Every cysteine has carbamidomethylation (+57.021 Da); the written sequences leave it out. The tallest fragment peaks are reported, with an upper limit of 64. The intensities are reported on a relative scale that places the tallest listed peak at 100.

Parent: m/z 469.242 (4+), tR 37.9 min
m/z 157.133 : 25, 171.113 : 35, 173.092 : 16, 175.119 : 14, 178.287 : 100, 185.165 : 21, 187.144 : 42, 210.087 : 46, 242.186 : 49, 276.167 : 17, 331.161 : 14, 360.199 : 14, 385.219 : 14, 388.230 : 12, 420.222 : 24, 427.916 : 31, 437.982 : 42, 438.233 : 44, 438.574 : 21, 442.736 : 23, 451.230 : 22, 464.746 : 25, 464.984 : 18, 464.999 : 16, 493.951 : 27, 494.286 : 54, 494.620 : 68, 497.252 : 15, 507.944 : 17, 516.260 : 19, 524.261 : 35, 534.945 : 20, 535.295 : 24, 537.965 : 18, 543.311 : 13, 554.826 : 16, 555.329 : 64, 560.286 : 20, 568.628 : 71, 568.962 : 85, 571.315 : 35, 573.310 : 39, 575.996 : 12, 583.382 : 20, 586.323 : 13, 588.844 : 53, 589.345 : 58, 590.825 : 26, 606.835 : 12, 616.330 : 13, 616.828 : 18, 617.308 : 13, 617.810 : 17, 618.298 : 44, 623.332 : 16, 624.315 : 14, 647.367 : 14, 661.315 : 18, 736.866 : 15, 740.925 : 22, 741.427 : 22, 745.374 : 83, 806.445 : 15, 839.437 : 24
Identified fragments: 175.119 (y1 +R); 276.167 (y2 +T); 839.437 (y7); 420.222 (y7++); 524.261 (b4); 623.332 (b5 +V); 497.252 (y4-NH3); 617.308 (y10-H2O++); 464.984 (prec-NH3++++); 617.810 (y10-H2O++ M+1)
Proposed peptide: RFYGVQFHPEVTHTR - 0.90
Mods: none
Molecular formula: C86H124N26O22
Monoisotopic mass: 1872.9383 Da
Cleavages seen: 5 of 14
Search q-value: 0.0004

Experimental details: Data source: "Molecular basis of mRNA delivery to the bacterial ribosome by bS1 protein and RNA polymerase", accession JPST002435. Taxon: Escherichia coli. Sample conditions: fraction: peptide SEC fraction 11. The proteins had been digested by trypsin. Note that the instrument was Orbitrap Fusion Lumos.